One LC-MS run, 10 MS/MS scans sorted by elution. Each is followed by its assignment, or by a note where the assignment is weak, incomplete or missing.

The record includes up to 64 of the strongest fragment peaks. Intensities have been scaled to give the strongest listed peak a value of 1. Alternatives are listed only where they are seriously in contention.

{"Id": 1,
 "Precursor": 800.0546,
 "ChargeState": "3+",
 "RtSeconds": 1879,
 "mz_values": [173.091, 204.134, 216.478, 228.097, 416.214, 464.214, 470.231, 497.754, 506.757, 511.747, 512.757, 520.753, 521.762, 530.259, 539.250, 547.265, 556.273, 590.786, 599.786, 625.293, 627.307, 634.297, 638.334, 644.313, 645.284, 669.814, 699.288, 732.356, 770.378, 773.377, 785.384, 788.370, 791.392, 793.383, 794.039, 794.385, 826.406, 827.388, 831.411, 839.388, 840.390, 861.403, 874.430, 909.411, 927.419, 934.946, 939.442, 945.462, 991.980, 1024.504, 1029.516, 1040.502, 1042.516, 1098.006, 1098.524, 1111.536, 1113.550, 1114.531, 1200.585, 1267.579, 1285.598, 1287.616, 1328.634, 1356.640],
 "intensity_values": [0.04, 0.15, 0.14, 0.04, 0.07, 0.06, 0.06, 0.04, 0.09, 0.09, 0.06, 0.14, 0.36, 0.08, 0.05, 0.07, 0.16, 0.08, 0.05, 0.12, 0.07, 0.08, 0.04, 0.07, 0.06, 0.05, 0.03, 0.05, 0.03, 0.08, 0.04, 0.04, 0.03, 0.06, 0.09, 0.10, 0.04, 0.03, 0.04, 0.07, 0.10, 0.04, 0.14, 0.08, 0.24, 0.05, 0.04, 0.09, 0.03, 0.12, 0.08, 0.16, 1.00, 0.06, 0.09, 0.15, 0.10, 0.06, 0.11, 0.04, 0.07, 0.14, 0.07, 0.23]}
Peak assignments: {"173.091": "b2", "204.134": "y2", "416.214": "y4", "464.214": "b9^2", "511.747": "b10-H2O^2", "512.757": "y10-H2O^2", "520.753": "b10^2", "521.762": "y10^2", "530.259": "y5", "547.265": "b11-H2O^2", "556.273": "b11^2", "590.786": "b12-H2O^2", "599.786": "b12^2", "627.307": "internal-PATKDN", "634.297": "b13-H2O^2", "644.313": "y13^2", "645.284": "y6", "669.814": "b14-H2O^2", "773.377": "y7", "794.385": "p-NH3^3", "840.390": "b8", "874.430": "y8", "909.411": "b9-H2O", "927.419": "b9", "934.946": "b19^2", "945.462": "y9", "991.980": "b20^2", "1024.504": "y10-H2O", "1040.502": "b10", "1042.516": "y10", "1098.006": "b22^2", "1111.536": "b11", "1113.550": "y11", "1200.585": "y12", "1267.579": "b13-H2O", "1285.598": "b13", "1287.616": "y13", "1356.640": "b14"}
Top hit: ATPRPDSN[Deamidated]SLASSAPATKDNPDGK
Est. probability: 0.95
Alternative assignments: none
PTMs: deamidation on N8 | Chemical formula: C98H160N30O40 | Organism: Mus musculus

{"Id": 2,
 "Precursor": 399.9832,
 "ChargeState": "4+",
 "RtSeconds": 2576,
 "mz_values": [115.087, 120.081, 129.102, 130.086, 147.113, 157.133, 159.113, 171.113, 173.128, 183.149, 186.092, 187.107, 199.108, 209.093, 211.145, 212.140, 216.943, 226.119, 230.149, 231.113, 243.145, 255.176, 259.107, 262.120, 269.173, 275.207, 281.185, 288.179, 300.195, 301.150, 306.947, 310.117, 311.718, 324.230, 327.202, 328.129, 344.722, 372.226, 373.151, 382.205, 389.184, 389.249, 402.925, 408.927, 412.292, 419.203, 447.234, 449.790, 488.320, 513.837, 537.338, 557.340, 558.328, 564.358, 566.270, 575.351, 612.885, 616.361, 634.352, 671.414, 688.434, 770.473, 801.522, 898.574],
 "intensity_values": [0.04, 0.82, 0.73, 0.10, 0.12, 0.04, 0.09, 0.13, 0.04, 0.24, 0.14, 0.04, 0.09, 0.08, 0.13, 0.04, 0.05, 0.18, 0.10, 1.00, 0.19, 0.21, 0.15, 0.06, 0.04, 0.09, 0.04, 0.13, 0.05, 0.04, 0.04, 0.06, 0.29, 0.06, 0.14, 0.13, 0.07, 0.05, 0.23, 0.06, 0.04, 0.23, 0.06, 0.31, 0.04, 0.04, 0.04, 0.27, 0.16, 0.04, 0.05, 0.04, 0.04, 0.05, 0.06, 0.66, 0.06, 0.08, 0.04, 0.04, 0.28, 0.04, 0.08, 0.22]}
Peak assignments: {"120.081": "immonium F", "212.140": "b2-H2O", "230.149": "b2", "288.179": "y5^2", "344.722": "y6^2", "488.320": "y4", "557.340": "y5-H2O", "558.328": "y5-NH3", "575.351": "y5", "634.352": "b6", "671.414": "y6-NH3", "688.434": "y6"}
Top hit: KTGAYLQFLSILSR
Est. probability: 0.90
Alternative assignments: none
PTMs: none | Chemical formula: C74H121N19O20 | Organism: Mus musculus

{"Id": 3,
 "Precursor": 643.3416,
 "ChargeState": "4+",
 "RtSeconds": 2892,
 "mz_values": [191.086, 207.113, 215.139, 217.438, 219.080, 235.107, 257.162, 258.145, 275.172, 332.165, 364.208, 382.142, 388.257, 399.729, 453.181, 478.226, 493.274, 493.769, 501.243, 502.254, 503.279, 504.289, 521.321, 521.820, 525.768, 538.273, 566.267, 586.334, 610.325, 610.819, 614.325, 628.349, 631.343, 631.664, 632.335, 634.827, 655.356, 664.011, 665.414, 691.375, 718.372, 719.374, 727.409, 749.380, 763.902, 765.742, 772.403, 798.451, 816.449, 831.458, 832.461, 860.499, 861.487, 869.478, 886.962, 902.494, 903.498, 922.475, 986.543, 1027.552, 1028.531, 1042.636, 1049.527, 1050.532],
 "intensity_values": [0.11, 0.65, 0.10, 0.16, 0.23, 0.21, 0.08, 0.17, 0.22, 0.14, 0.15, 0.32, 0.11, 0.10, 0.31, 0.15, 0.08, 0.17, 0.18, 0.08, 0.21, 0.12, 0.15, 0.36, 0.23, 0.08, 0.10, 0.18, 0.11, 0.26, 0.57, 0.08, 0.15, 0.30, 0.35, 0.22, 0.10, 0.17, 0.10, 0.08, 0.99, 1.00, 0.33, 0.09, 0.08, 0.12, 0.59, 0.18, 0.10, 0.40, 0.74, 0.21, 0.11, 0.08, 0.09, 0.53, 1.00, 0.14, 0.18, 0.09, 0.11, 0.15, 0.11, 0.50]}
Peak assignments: {"258.145": "y3-H2O", "364.208": "b7^2", "399.729": "b8^2", "501.243": "b5", "586.334": "a6", "614.325": "b6", "727.409": "b7", "763.902": "y15-NH3^2", "765.742": "b23^3", "772.403": "y15^2", "798.451": "b8", "869.478": "b9", "886.962": "y18^2", "922.475": "y19^2", "1027.552": "b11"}
Top hit: RGAESILAASAPPQHQERPGAVAIGS
Est. probability: 0.90
Alternative assignments: none
PTMs: none | Chemical formula: C109H180N36O36 | Organism: Mus musculus

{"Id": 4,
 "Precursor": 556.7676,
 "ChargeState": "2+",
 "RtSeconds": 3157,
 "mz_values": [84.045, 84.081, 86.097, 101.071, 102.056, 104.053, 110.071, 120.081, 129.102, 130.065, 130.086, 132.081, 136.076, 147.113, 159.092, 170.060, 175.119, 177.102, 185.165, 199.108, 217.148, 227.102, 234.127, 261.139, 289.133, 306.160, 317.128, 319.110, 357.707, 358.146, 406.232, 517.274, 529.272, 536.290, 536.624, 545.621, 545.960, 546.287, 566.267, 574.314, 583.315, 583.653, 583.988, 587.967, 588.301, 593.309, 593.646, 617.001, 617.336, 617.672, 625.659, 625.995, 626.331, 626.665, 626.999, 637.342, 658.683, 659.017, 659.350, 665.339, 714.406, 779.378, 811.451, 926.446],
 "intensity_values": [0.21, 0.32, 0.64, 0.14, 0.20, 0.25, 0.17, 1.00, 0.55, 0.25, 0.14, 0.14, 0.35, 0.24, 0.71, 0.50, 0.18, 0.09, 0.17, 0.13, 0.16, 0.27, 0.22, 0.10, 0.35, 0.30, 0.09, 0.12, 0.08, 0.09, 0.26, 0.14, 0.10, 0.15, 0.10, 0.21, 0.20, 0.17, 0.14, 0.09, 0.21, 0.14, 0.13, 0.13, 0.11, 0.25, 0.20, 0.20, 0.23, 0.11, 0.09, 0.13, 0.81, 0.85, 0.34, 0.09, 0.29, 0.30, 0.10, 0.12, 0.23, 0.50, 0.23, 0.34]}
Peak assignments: {"120.081": "immonium F", "136.076": "immonium Y", "159.092": "immonium W", "306.160": "a2", "566.267": "y5", "665.339": "y6", "779.378": "y7", "926.446": "y8"}
Top hit: WFNVRNGYG
Est. probability: 0.85
Alternative assignments: none
PTMs: none | Chemical formula: C52H69N15O13

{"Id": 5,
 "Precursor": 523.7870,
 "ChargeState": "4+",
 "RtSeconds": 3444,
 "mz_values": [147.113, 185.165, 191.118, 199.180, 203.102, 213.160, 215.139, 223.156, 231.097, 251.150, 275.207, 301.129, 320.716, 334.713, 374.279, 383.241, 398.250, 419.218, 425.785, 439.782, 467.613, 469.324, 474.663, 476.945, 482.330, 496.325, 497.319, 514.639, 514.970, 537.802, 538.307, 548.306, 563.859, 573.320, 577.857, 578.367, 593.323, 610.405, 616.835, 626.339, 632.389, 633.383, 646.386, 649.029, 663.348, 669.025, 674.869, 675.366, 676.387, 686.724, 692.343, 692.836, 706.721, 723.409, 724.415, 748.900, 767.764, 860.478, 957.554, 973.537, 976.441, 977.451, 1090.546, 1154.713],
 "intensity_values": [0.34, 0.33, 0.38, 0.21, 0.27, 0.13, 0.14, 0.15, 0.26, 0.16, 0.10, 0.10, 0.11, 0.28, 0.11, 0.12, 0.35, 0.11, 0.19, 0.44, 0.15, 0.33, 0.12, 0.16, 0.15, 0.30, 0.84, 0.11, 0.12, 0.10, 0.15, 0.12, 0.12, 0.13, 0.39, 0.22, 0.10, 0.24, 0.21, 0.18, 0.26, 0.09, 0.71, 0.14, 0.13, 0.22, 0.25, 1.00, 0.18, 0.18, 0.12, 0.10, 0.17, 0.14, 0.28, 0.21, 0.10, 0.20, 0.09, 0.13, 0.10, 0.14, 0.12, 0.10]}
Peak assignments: {"147.113": "y1", "191.118": "b3-NH3^2", "275.207": "y2", "374.279": "y3", "398.250": "b3", "469.324": "a4", "497.319": "b4", "537.802": "y9^2", "573.320": "y10^2", "610.405": "b5", "616.835": "b11^2", "692.343": "y12^2", "723.409": "y6", "860.478": "b7", "973.537": "y8"}
Top hit: RLQVIVC[Trioxidation]SATLHSFDVKK
Est. probability: 0.90
Alternative assignments: none
PTMs: trioxidation on C7 | Chemical formula: C91H154N26O28S | Organism: Mus musculus

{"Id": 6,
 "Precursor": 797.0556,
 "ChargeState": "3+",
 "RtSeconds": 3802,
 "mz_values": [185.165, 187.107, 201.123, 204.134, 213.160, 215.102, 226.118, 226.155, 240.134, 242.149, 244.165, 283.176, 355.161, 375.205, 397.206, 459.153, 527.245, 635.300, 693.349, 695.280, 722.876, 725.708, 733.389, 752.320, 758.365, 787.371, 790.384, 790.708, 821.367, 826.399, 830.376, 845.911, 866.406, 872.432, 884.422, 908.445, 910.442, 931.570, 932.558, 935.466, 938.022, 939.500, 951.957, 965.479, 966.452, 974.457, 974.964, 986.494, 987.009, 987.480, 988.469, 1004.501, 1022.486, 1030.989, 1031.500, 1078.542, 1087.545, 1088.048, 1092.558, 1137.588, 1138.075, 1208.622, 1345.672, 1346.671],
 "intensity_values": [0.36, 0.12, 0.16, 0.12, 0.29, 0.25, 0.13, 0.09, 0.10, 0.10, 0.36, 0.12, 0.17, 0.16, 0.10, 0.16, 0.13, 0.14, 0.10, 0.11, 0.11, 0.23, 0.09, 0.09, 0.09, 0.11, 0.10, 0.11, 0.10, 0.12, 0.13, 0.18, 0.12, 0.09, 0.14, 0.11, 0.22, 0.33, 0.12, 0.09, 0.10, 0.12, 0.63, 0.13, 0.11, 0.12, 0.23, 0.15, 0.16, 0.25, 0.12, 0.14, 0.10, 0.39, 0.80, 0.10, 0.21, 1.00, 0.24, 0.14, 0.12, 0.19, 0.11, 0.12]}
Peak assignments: {"187.107": "a2", "215.102": "b2", "226.155": "y2-H2O", "244.165": "y2", "375.205": "y3", "397.206": "b4-H2O", "459.153": "internal-PDMD", "695.280": "internal-PDMDVH", "722.876": "y12^2", "790.708": "p-H2O^3", "845.911": "y14^2", "951.957": "y16^2", "987.480": "y17^2", "1022.486": "y18-NH3^2", "1030.989": "y18^2", "1078.542": "y19-H2O^2", "1087.545": "y19^2", "1088.048": "y19^2 iso1", "1208.622": "y10", "1345.672": "y11", "1346.671": "y11 iso1"}
Top hit: VDISAPDMDVHGPDWHLKMPK with an M+1 precursor
Est. probability: 0.99
Alternative assignments: none
PTMs: none | Chemical formula: C106H162N28O31S2 | Organism: Mus musculus

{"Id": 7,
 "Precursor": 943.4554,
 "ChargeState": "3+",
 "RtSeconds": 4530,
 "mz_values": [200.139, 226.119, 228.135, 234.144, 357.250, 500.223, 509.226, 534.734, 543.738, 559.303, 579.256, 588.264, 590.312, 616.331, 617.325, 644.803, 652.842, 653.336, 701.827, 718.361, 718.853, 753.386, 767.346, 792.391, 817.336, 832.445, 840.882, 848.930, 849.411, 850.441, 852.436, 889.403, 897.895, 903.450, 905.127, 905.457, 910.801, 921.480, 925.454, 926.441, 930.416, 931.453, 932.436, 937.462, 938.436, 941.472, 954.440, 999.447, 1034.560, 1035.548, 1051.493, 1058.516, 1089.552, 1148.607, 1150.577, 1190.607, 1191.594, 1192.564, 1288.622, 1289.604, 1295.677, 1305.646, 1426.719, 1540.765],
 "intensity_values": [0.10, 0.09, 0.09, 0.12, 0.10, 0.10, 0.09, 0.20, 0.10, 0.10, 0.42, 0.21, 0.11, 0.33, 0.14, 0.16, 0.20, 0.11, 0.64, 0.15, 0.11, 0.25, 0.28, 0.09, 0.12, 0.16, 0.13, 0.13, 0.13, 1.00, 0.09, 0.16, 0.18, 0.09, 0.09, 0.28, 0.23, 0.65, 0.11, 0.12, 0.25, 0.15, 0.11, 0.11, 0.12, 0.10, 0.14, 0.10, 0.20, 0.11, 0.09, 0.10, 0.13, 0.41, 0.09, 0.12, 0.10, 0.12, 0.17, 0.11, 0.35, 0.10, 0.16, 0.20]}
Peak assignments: no ion series assigned
Top hit: no peptide assigned

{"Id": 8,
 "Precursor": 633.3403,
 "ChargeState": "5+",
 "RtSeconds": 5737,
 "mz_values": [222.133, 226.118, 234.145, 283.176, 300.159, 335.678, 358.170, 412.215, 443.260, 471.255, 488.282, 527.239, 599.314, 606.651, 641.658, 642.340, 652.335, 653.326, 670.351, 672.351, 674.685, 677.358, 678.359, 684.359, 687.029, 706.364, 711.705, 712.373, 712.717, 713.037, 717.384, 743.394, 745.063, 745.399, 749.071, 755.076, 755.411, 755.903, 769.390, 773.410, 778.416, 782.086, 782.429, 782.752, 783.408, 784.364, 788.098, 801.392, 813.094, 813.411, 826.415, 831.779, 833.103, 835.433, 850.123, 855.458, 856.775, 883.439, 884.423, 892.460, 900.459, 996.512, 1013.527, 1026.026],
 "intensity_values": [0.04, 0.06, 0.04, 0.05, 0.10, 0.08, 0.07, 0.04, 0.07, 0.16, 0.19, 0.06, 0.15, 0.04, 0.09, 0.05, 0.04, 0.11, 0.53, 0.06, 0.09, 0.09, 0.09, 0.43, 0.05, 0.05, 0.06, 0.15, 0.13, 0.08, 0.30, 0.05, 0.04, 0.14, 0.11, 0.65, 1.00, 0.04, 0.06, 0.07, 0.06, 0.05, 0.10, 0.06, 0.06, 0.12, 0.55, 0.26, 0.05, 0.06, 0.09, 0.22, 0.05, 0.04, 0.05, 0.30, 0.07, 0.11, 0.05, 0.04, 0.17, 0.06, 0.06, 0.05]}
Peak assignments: {"222.133": "y4-H2O^2", "226.118": "b2-H2O", "234.145": "y2", "300.159": "b5^2", "335.678": "b6^2", "358.170": "b3", "443.260": "y4-H2O", "471.255": "b4", "599.314": "b5", "606.651": "b16^3", "652.335": "b6-H2O", "653.326": "b6-NH3", "670.351": "b6", "677.358": "y6", "684.359": "y18^3", "687.029": "b18^3", "717.384": "y19^3", "755.076": "y20^3", "755.411": "y20^3 iso1", "784.364": "b7-NH3", "788.098": "y21^3", "801.392": "b7", "831.779": "y22^3", "855.458": "y23^3", "883.439": "b8-NH3", "900.459": "b8", "996.512": "b9-NH3", "1026.026": "y18^2"}
Top hit: KDNIQAMVIVPTRELALQVSQICIQVSK plus a calcium ion in place of two protons (+37.947 Da), site not determined
Est. probability: 0.40
Alternative assignments: none

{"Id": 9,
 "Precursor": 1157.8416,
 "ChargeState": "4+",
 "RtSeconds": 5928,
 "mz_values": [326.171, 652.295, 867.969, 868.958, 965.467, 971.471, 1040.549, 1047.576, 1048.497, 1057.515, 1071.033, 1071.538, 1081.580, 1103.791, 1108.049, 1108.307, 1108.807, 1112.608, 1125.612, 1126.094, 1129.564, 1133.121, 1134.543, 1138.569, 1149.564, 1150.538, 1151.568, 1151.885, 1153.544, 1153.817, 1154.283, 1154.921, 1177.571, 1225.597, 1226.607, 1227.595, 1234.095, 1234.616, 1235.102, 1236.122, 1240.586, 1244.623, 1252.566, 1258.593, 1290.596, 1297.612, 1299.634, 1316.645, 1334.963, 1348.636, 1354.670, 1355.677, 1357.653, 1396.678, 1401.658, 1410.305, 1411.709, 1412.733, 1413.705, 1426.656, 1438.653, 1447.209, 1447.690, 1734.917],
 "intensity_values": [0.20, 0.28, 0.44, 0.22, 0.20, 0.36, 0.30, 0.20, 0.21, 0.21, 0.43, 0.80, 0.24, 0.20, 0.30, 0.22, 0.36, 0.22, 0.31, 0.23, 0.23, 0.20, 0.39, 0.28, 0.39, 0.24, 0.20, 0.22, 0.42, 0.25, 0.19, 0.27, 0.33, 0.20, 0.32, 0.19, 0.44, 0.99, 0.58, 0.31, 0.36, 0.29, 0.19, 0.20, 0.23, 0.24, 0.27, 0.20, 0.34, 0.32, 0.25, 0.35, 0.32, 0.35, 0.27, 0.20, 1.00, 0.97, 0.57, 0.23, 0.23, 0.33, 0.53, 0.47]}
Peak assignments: {"867.969": "y15^2", "1071.033": "b18^2", "1071.538": "b18^2 iso1", "1234.095": "b21^2", "1396.678": "b24^2", "1411.709": "y12", "1447.209": "b25^2", "1734.917": "y15"}
Top hit: AKPGPQDIIERPFYDLWNPDNPLDTPLIGQDAFFLEQTKK with an M+1 precursor
Est. probability: 0.40
Alternative assignments: AKPGPQDIIERPFYDLWNPDN[Deamidated]PLDTPLIGQDAFFLEQTKK (prob. 0.05)

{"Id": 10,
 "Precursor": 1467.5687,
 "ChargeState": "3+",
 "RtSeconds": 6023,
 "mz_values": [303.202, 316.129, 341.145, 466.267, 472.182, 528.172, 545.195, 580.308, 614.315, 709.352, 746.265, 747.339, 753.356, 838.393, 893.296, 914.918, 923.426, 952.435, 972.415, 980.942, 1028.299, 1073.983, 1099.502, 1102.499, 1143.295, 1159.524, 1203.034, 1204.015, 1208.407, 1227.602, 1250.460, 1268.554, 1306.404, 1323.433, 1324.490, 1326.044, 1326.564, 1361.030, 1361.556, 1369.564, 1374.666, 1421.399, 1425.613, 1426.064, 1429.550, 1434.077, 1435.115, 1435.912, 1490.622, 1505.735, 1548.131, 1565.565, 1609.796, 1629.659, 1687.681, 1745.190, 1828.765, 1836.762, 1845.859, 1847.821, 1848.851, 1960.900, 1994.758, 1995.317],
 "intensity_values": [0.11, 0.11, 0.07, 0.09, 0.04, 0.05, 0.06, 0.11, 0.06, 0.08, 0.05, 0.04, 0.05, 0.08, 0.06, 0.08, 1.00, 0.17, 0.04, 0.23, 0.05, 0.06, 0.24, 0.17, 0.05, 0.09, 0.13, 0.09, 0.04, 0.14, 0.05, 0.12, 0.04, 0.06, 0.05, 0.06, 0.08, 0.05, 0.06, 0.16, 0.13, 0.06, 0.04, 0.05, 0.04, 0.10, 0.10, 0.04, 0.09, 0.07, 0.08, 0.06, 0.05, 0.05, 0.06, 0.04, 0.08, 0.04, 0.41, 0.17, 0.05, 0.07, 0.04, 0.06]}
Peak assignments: {"303.202": "y3", "316.129": "b2", "341.145": "internal-PNE", "466.267": "y4", "472.182": "internal-PNEM", "545.195": "b5", "580.308": "y5", "614.315": "y10^2", "709.352": "y6", "746.265": "b7", "753.356": "y12^2", "838.393": "y7", "914.918": "y15-NH3^2", "923.426": "y15^2", "952.435": "y8", "972.415": "y16-NH3^2", "980.942": "y16^2", "1028.299": "b9", "1073.983": "y17^2", "1099.502": "y9", "1102.499": "y18^2", "1159.524": "y19^2", "1203.034": "y20^2", "1208.407": "b11-H3PO4", "1227.602": "y10", "1268.554": "y21^2", "1306.404": "b11", "1323.433": "b12-H3PO4", "1326.044": "y22^2", "1369.564": "y23^2", "1374.666": "y11", "1421.399": "b12", "1425.613": "y24-NH3^2", "1434.077": "y24^2", "1490.622": "y25^2", "1505.735": "y12", "1548.131": "y26^2", "1565.565": "b14-H3PO4", "1629.659": "y27^2", "1845.859": "y15", "1960.900": "y16"}
Top hit: WEGGDSNS[Phospho]DDYDLESDMSNGWDPNEMFKFNEENYGVK
Est. probability: 0.70
Alternative assignments: WEGGDS[Phospho]NSDDYDLESDMSNGWDPNEMFKFNEENYGVK (prob. 0.25)
Organism: Mus musculus

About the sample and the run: Source species: Mus musculus. Conditions of this sample: strain: NRAS-mutated mouse melanoma cells; material: cultured melanoma cells; medium: HAM F-12 with 10% fetal bovine serum; extract: anti-ARAF immunoprecipitation, on-bead tryptic digest. Protease: trypsin. Instrument: Q Exactive HF-X (fragmentation by HCD).